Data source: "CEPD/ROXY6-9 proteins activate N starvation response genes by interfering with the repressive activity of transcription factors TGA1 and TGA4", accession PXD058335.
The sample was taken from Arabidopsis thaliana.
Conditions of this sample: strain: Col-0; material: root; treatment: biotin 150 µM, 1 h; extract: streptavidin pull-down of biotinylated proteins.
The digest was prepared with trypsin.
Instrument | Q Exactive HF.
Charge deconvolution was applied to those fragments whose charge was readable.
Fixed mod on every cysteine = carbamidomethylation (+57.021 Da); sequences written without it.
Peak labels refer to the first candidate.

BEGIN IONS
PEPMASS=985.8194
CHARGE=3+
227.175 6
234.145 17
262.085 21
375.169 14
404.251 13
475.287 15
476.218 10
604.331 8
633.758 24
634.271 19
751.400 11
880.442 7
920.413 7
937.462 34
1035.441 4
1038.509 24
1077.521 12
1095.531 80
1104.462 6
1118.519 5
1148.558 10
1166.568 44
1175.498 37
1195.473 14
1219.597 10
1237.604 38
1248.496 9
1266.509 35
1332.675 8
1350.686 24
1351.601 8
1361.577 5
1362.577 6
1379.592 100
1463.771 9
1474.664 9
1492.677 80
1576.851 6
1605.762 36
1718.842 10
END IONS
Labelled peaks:
1038.509 → y(9)
1077.521 → y(10)-H2O
1095.531 → y(10)
1148.558 → y(11)-H2O
1166.568 → y(11)
1219.597 → y(12)-H2O
1237.604 → y(12)
1332.675 → b(12)
1350.686 → y(13)
1492.677 → y(14)-H2O
1605.762 → b(14)
1718.842 → b(15)
Rank 1: (+27.99)-QALYSIAQCVAVLCLAAGDKNCSSTVK 25%; or QALYS(+27.99)IAQCVAVLCLAAGDKNCSSTVK 10%
The fragments leave the site open.
Precursor neutral mass: 2954.436 Da